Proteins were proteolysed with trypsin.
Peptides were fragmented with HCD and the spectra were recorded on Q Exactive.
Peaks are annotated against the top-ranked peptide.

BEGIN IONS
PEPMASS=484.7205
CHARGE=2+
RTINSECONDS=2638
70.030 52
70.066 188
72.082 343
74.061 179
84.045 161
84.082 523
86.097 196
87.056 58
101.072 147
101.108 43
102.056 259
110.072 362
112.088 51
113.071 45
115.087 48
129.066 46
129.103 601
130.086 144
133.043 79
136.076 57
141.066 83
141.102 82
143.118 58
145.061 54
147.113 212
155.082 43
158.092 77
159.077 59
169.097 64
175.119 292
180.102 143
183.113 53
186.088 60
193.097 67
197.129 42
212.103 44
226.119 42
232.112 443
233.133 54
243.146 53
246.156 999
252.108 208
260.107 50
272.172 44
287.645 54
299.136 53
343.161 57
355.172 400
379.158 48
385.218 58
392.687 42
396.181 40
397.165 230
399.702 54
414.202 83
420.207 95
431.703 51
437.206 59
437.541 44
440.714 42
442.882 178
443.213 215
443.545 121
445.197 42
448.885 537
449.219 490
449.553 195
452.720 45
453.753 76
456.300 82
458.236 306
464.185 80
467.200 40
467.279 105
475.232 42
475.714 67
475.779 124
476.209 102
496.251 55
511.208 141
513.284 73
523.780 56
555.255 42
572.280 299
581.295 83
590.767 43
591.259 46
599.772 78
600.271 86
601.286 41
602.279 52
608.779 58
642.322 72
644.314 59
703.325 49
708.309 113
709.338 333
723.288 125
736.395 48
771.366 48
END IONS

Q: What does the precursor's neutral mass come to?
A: 967.426 Da. Working: subtract the proton mass 1.00728 from the m/z, then multiply by 2.

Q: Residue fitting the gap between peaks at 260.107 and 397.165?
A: A gap of 137.058 fits histidine (H), residue mass 137.059.

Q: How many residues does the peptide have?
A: 8 amino acid residues.

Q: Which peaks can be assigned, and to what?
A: y1 +R at 175.119; y2 +A at 246.156; y4 +PD at 458.236; y5 +N at 572.280; y6 +H at 709.338; y6++ at 355.172; b2 +C(+57.02)V at 260.107; b3 +H at 397.165; b4 +N at 511.208; b6 +PD at 723.288; y1-NH3 at 158.092; y5-NH3 at 555.255; b3-H2O at 379.158; a1 at 133.043; a2 at 232.112; parent-H2O++ at 475.714; parent-NH3++ at 476.209; imm(P) at 70.066; imm(V) at 72.082; imm(N) at 87.056; imm(H) at 110.072; imm(R-NH3) at 112.088

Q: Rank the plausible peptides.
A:
- C(+57.02)VHNPDAR 90%

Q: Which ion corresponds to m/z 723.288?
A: Assignment for m/z 723.288: b6, i.e. the first 6 residues (CVHNPD), charge 1+.

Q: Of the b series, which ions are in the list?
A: b2, b3, b4 and b6.